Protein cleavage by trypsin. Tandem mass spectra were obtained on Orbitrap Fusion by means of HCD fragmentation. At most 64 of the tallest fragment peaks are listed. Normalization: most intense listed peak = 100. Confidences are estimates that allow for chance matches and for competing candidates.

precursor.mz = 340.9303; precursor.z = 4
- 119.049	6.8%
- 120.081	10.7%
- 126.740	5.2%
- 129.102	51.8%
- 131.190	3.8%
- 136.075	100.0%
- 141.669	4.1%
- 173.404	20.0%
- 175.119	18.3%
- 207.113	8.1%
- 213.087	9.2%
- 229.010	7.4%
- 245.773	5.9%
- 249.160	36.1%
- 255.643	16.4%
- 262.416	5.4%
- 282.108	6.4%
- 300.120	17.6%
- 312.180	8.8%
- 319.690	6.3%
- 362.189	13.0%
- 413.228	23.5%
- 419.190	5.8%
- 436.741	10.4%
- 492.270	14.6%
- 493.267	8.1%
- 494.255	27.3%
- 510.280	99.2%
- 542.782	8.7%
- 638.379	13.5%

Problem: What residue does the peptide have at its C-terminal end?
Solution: Arginine [R].

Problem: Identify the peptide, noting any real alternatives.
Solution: YLPDSFKPTHR - very strong

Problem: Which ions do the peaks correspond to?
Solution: y1+ +R = 175.119 | y2+ +H = 312.180 | y3+ +T = 413.228 | y3++ = 207.113 | y4+ +P = 510.280 | y4++ = 255.643 | y5+ +K = 638.379 | y5++ = 319.690 | y7++ +SF = 436.741 | y8++ +D = 494.255 | y9++ +P = 542.782 | y9+++ = 362.189 | y4-H2O+ = 492.270 | a2+ = 249.160 | internal-PD = 213.087 | internal-PDS-H2O = 282.108 | internal-PDS = 300.120 | imm. F = 120.081 | imm. Y = 136.075

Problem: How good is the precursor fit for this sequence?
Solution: theoretical_mz=340.9307; error=-1.1 ppm.